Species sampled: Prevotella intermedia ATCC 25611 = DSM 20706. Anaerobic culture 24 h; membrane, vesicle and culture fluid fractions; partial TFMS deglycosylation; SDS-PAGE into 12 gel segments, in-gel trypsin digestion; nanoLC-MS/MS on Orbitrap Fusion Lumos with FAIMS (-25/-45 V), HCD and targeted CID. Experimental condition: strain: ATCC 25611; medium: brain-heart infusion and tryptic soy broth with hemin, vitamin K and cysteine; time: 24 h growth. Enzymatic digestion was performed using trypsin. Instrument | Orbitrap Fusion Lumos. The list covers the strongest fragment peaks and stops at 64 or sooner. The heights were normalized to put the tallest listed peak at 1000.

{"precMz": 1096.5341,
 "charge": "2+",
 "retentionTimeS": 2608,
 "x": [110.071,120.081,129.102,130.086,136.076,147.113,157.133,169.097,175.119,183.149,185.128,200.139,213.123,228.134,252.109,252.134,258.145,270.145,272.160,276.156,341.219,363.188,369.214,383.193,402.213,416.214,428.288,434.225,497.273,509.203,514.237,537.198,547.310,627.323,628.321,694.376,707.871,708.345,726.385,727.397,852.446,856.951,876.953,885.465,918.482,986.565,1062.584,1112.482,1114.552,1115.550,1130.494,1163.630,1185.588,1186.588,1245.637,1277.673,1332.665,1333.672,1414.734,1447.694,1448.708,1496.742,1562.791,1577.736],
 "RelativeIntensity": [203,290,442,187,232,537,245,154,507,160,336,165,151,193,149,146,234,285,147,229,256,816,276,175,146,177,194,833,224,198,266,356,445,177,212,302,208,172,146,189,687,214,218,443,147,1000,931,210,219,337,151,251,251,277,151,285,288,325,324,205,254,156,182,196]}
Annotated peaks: 1062.584: y10, 434.225: y4, 363.188: y3, 852.446: y8, 147.113: y1, 547.310: y5, 885.465: y17 2+, 129.102: y1-H2O, 537.198: b6, 185.128: IA internal, 1414.734: y13, 694.376: y6, 120.081: immonium F, 1277.673: y12, 369.214: TPIG internal, 1163.630: y11, 157.133: IA-CO internal, 258.145: y2-H2O, 276.156: y2, 876.953: y17-NH3 2+, 856.951: y16 2+, 1112.482: b11-H2O, 707.871: y13 2+, 110.071: immonium H, 509.203: a6, 228.134: GGL internal, 130.086: y1-NH3, 416.214: y4-H2O, 1130.494: b11, 252.109: HN internal, 272.160: b3
Match: IGTC(+47.98)GGLQHNTPIGTFIASEK - very likely, 90%
Modifications: trioxidation on C4 | Precursor error: -2.0 ppm | Backbone bonds with an ion: 15 of 20 | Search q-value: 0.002 | Order not fixed by the main ion series: I1-T3, L7-Q8, P12-I13, G14-T15